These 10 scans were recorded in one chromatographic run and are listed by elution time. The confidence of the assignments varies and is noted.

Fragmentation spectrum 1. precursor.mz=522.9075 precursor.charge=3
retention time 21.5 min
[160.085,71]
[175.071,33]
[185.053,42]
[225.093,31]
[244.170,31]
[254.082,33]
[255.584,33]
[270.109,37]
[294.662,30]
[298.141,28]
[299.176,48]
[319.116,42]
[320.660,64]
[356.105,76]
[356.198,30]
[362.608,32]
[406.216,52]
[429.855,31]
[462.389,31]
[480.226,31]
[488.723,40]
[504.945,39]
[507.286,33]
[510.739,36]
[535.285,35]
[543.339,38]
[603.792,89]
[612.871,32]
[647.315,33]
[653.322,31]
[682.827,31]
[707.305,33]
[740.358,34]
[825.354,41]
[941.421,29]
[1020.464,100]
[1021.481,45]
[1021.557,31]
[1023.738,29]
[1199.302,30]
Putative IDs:
  DSSASVGSHNFETTK	uncertain, 60%
  something unlisted	uncertain, 40%
Ions assigned:
175.071	a2
185.053	b2-H2O
510.739	y9^2
603.792	y11^2
682.827	y13^2
1020.464	y9

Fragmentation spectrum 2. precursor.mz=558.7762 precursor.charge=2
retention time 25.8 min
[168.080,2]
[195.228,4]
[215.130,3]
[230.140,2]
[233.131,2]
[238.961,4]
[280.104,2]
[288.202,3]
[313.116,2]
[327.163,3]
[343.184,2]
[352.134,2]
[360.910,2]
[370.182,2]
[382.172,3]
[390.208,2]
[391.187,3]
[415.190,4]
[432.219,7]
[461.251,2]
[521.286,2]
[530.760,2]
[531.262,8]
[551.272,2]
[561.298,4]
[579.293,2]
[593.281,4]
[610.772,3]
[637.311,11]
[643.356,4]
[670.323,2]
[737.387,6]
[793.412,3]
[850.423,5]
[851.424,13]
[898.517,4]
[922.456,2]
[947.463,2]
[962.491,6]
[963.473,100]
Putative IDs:
  GPP[+15.9949]GGVGFP[+15.9949]GSR	outside chance, 35%
  something unlisted	favoured, 65%
Ions assigned:
382.172	b5
415.190	y4-NH3
432.219	y4
579.293	y5

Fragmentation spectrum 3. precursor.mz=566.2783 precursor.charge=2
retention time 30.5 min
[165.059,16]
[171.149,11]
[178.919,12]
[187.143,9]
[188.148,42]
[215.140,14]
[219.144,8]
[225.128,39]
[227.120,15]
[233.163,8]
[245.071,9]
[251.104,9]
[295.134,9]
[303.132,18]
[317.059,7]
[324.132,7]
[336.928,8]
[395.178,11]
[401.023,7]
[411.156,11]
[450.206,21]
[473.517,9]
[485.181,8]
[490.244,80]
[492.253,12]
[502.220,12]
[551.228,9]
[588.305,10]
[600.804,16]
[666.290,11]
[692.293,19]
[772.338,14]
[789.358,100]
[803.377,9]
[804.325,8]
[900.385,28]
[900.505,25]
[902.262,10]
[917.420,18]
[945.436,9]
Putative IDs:
  TIQPSDPMSR	probable, 85%
  something unlisted	outside chance, 15%
Mods: none; Explained intensity: 45%; Cleavage: one end was not made by the enzyme; Order not fixed by the main ion series: T1-I2, S5-D6, P7-R10
Ions assigned:
187.143	a2
215.140	b2
395.178	y7^2
450.206	y8-H2O^2
490.244	y4
692.293	y6
772.338	y7-NH3
789.358	y7
900.385	y8-NH3
917.420	y8

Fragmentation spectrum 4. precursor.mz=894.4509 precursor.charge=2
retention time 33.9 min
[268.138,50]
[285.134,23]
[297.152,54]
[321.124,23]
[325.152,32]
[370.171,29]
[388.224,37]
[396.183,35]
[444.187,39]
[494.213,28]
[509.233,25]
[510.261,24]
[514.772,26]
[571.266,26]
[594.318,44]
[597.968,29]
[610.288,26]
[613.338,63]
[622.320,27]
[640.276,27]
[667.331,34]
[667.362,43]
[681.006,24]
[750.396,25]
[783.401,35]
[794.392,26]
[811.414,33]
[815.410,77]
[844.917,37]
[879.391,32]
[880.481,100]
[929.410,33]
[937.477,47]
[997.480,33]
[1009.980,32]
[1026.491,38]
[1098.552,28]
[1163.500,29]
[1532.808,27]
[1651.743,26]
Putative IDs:
  TGPP[+15.9949]GPSGIAGPP[+15.9949]GPP[+15.9949]GAAGK	outside chance, 30%
  something unlisted	favoured, 70%
Ions assigned:
610.288	b7
613.338	y7
783.401	y9
815.410	y19^2
937.477	y11

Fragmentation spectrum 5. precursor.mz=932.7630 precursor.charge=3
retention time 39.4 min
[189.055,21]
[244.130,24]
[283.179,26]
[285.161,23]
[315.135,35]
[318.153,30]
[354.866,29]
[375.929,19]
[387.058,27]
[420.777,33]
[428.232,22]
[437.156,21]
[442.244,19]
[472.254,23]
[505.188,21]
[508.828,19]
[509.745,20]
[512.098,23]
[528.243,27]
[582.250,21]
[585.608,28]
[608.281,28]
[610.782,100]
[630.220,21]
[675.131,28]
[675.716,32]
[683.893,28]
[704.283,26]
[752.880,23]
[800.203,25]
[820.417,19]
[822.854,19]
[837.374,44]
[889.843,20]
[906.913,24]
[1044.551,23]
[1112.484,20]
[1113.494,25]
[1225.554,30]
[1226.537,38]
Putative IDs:
  GEQGPP[+15.9949]GPTGPQGPIGQP[+15.9949]GPSGADGEP[+15.9949]GPR	outside chance, 25%
  something unlisted	favoured, 75%
Ions assigned:
315.135	b3
442.244	y4
528.243	y11^2
582.250	b6
837.374	b9
1112.484	y12
1113.494	y12 13C
1225.554	y13

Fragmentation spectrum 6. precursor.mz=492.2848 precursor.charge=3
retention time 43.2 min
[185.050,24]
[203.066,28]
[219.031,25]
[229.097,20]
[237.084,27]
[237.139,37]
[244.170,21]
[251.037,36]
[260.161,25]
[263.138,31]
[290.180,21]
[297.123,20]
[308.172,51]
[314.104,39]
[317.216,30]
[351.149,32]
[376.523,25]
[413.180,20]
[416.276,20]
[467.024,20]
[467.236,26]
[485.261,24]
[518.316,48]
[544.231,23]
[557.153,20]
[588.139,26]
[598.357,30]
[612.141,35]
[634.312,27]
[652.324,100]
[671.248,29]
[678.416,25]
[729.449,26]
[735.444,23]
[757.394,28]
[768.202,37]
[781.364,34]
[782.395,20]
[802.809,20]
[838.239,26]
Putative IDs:
  HVAPILDNQAVAVK	uncertain, 45%
  something unlisted	uncertain, 55%
Ions assigned:
237.139	b2
244.170	y5^2
308.172	b3
317.216	y3
518.316	b5
598.357	y6-NH3
729.449	y7

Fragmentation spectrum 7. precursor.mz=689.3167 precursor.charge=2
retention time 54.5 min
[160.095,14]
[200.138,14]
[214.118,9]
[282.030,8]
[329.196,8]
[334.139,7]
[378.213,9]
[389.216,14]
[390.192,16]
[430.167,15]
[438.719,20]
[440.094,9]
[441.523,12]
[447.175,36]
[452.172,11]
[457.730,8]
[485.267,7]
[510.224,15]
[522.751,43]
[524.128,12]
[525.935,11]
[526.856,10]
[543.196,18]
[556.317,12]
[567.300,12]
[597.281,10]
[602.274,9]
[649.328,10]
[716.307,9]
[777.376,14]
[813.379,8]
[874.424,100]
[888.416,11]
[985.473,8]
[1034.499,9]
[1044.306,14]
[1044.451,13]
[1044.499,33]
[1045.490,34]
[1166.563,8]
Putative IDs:
  EGFP[+15.9949]GPP[+15.9949]GFMGPR	outside chance, 35%
  EGFP[+15.9949]GPPGFM[+15.9949]GPR	outside chance, 5%
  something unlisted	uncertain, 60%
Ions assigned, assuming the first:
329.196	y3
334.139	b3
522.751	y10^2
777.376	y7
874.424	y8
1044.499	y10

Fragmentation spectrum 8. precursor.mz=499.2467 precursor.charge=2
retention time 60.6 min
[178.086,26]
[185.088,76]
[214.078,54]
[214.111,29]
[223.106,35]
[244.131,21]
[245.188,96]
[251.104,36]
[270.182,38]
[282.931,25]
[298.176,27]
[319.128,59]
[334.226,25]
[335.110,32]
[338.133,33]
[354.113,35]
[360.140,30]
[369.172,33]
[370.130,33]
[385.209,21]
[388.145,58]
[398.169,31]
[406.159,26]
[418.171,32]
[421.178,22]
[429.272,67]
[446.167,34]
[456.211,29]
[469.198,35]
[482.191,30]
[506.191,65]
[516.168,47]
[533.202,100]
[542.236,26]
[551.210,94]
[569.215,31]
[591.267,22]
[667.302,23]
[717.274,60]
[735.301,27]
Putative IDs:
  SSGSSYPSLL	favoured, 70%
  something unlisted	outside chance, 30%
Ions assigned:
214.078	b3-H2O
245.188	y2
298.176	PSL internal
319.128	b4
388.145	b5-H2O
406.159	b5
429.272	y4
551.210	b6-H2O
569.215	b6
735.301	b8-H2O

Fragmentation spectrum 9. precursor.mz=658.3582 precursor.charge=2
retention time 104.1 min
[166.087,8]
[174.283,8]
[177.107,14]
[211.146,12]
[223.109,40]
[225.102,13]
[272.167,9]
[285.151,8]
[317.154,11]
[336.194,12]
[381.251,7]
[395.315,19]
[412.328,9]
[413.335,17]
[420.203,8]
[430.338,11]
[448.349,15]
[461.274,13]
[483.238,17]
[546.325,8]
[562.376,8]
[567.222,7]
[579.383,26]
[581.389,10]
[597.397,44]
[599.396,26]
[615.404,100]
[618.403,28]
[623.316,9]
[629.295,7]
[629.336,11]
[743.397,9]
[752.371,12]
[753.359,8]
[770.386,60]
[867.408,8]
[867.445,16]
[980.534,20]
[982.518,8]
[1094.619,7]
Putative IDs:
  LSDGHFIPILGF	probable, 85%
  something unlisted	outside chance, 15%
Mods: none; Explained intensity: 27%; Cleavage: one end was not made by the enzyme; Order not fixed by the main ion series: L1-I7
Ions assigned:
166.087	y1
223.109	y2
336.194	y3
381.251	PILG internal
546.325	y5
752.371	b7-H2O
770.386	b7
867.445	b8
980.534	b9

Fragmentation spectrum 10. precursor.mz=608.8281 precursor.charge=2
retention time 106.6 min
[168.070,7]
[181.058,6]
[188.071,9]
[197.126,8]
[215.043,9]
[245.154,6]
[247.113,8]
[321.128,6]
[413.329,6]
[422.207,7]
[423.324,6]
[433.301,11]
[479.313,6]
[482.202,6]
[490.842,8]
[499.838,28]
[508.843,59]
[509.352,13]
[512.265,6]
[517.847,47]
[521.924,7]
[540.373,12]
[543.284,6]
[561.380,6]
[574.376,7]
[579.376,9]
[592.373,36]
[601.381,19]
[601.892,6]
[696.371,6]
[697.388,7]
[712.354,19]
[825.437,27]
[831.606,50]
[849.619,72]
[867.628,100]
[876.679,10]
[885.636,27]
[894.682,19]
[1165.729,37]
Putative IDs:
  IPEWWLM[+15.9949]IL	uncertain, 40%
  something unlisted	uncertain, 60%
Ions assigned:
712.354	b5
825.437	b6

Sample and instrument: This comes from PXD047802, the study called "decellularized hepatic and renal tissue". The sample material stems from Mus musculus. The study characterizes the extracellular matrix proteome (matrisome) of mouse liver and kidney scaffolds produced by whole-organ perfusion decellularization. Decellularized liver and kidney scaffolds were analyzed by label-free shotgun proteomics to compare tissue-specific matrisome composition. Decellularized scaffolds extracted with 4% CHAPS buffer, urea, on-filter (FASP) trypsin digestion, ZipTip C18 desalting; nanoHPLC 90 min 2–44% acetonitrile gradient on Impact II ESI-QTOF, label-free quantification. Protein digestion was performed with trypsin. Instrument | impact II.